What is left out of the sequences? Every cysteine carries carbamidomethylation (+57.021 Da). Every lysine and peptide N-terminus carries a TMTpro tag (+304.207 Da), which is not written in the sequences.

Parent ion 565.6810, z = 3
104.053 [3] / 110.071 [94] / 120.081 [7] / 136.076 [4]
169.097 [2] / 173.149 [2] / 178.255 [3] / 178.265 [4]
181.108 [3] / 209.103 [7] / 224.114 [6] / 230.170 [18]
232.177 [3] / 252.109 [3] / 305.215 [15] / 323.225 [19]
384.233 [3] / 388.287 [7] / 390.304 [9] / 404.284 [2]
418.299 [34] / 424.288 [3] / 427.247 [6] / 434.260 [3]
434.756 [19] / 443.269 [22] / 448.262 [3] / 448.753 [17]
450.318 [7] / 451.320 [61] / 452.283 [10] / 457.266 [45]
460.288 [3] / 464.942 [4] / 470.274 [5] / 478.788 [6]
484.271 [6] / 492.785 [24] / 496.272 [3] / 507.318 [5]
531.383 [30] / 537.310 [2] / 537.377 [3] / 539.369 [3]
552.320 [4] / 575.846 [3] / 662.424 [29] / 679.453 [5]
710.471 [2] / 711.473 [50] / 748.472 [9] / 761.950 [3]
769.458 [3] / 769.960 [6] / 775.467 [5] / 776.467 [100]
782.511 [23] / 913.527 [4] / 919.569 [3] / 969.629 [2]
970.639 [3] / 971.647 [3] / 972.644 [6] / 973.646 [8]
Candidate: LLMNHAFIK, probability 99%
Mods: only the fixed ones
Molecular formula: C67[13C]14H133N15[15N]4O17S
Calculated mass: 1694.0199 Da
Error: +0.8 ppm
Cleavages seen: 7 of 8
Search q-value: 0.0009
From protein: Dual specificity mitogen-activated protein kinase kinase 2 (Map2k2, Q63932)
Location: 363-371
Organism: Mus musculus
Precursor neutral mass: 1694.021 Da
Annotation:
| m/z | ion |
|---|---|
| 776.47 | b4 |
| 110.07 | Imm-H |
| 451.32 | y1 |
| 711.47 | y3 |
| 457.27 | b5^2 |
| 418.30 | b1 |
| 531.38 | b2 |
| 662.42 | b3 |
| 492.79 | b6^2 |
| 782.51 | y4 |
| 448.75 | b5-NH3^2 |
| 305.22 | whole tag |
| 390.30 | a1 |
| 748.47 | a4 |
| 209.10 | HA internal |
| 120.08 | Imm-F |
| 484.27 | b6-NH3^2 |
| 224.11 | NH-CO internal |
| 913.53 | b5 |
| 460.29 | y5^2 |
| 448.26 | b5-H2O^2 |
| 104.05 | Imm-M |
| 181.11 | HA-CO internal |
| 252.11 | NH internal |
| 919.57 | y5 |

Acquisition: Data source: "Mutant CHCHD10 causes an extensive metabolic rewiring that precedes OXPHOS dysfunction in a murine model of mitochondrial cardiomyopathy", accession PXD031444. The specimen is from Mus musculus. Sample conditions: material: heart. For digestion, trypsin was used. Spectra from Orbitrap Fusion Lumos, fragmentation method HCD.